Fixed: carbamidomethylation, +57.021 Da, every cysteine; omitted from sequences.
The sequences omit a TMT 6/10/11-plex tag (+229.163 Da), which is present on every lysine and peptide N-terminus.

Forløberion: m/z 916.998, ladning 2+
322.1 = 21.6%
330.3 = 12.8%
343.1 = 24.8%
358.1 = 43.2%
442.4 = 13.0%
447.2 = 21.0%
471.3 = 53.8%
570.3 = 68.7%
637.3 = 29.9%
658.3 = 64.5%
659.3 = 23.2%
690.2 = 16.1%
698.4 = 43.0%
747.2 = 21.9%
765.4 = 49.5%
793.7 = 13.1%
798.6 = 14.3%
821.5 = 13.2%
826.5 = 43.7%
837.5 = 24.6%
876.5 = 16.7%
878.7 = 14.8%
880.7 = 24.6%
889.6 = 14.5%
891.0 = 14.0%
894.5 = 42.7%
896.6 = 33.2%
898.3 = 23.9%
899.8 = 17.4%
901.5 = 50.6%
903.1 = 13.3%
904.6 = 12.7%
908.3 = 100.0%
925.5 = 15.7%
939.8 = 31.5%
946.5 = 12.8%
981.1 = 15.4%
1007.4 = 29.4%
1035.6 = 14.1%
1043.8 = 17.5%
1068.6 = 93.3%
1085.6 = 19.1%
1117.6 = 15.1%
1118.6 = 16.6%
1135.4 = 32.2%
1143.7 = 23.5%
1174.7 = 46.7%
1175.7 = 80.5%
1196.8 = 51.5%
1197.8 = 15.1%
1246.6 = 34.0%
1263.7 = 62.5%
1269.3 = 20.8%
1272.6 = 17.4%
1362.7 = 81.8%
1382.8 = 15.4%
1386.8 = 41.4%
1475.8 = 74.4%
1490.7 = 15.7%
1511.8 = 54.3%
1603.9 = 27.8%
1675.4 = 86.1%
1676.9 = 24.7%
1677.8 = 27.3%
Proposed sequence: QLVQQLEQWEFR (confidence 0.99)
Modified residues: only the fixed ones
Matched intensity: 51%
Backbone bonds with an ion: 10 of 11
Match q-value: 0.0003
Protein match: GPN-loop GTPase 3 (GPN3, Q9UHW5)
Residues: 122-133
Neutral mass: 1831.981 Da
Stretches of unproven order: F11-R12
Peak identities:
322.1 = 21.6% <y2+>
330.3 = 12.8% <a1+>
343.1 = 24.8% <?>
358.1 = 43.2% <b1+>
442.4 = 13.0% <?>
447.2 = 21.0% <?>
471.3 = 53.8% <b2+>
570.3 = 68.7% <b3+>
637.3 = 29.9% <y4+>
658.3 = 64.5% <?>
659.3 = 23.2% <?>
690.2 = 16.1% <?>
698.4 = 43.0% <b4+>
747.2 = 21.9% <?>
765.4 = 49.5% <y5+>
793.7 = 13.1% <?>
798.6 = 14.3% <?>
821.5 = 13.2% <?>
826.5 = 43.7% <b5+>
837.5 = 24.6% <?>
876.5 = 16.7% <?>
878.7 = 14.8% <?>
880.7 = 24.6% <?>
889.6 = 14.5% <?>
891.0 = 14.0% <?>
894.5 = 42.7% <y6+>
896.6 = 33.2% <?>
898.3 = 23.9% <?>
899.8 = 17.4% <?>
901.5 = 50.6% <?>
903.1 = 13.3% <?>
904.6 = 12.7% <?>
908.3 = 100.0% <p-H2O++>
925.5 = 15.7% <?>
939.8 = 31.5% <?>
946.5 = 12.8% <?>
981.1 = 15.4% <?>
1007.4 = 29.4% <y7+>
1035.6 = 14.1% <?>
1043.8 = 17.5% <?>
1068.6 = 93.3% <b7+>
1085.6 = 19.1% <?>
1117.6 = 15.1% <?>
1118.6 = 16.6% <y8-NH3+>
1135.4 = 32.2% <y8+>
1143.7 = 23.5% <?>
1174.7 = 46.7% <?>
1175.7 = 80.5% <?>
1196.8 = 51.5% <b8+>
1197.8 = 15.1% <b8+ iso1>
1246.6 = 34.0% <y9-NH3+>
1263.7 = 62.5% <y9+>
1269.3 = 20.8% <?>
1272.6 = 17.4% <?>
1362.7 = 81.8% <y10+>
1382.8 = 15.4% <b9+>
1386.8 = 41.4% <?>
1475.8 = 74.4% <y11+>
1490.7 = 15.7% <?>
1511.8 = 54.3% <b10+>
1603.9 = 27.8% <?>
1675.4 = 86.1% <?>
1676.9 = 24.7% <?>
1677.8 = 27.3% <?>

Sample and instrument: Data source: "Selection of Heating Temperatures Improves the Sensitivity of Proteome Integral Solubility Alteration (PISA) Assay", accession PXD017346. Sample: Homo sapiens. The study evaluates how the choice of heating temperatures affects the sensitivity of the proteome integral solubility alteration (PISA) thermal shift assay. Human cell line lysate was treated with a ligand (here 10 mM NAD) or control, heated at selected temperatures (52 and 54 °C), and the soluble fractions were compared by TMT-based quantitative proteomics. Recorded for this sample: material: cell line lysate. Proteolysis was carried out with trypsin. Mass spectrometer Orbitrap Fusion, fragmentation CID. MS2 resolution: low (0.5 m/z tolerance).